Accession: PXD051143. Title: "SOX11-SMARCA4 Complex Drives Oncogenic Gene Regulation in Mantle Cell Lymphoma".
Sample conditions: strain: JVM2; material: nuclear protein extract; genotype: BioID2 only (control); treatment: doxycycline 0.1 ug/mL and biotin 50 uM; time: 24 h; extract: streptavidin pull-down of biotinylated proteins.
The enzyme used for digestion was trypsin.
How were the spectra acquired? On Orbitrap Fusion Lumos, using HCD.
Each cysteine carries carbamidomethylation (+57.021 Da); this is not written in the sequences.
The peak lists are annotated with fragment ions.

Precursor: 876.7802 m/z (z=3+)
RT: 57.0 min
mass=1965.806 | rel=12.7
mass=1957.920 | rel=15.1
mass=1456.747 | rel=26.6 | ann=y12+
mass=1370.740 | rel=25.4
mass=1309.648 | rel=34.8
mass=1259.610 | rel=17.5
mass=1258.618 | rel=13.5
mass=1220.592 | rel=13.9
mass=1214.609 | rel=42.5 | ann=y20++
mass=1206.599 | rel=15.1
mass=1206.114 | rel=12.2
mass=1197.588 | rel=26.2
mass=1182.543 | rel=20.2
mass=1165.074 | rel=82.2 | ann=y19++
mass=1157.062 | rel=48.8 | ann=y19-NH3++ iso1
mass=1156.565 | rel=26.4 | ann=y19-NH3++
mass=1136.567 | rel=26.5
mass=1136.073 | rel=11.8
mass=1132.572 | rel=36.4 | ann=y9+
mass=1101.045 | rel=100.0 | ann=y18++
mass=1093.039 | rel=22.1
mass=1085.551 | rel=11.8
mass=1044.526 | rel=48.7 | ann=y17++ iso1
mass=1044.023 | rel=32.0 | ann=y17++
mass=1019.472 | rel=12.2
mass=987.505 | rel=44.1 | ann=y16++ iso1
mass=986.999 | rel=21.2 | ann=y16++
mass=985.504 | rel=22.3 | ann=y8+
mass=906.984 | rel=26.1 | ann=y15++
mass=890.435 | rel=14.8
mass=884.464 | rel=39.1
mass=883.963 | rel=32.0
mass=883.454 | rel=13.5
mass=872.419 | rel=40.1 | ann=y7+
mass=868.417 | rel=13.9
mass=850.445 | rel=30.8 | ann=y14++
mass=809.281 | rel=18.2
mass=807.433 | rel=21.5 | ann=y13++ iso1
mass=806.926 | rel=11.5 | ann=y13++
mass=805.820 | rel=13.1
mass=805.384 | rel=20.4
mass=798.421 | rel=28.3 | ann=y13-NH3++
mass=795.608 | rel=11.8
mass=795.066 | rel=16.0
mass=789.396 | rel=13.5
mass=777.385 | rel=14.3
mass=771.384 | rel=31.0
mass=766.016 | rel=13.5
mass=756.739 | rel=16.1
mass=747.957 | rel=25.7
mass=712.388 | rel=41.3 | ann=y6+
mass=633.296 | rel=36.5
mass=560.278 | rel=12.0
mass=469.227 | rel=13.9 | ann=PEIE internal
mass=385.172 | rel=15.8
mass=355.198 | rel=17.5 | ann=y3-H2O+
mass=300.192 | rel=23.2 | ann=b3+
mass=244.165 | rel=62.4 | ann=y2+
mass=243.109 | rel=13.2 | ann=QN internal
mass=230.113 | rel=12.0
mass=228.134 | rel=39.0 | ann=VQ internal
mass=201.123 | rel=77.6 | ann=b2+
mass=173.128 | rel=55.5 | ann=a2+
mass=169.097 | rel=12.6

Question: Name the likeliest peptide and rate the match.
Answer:
1. SLVQNNCLSRPNIFLCPEIEPK (high)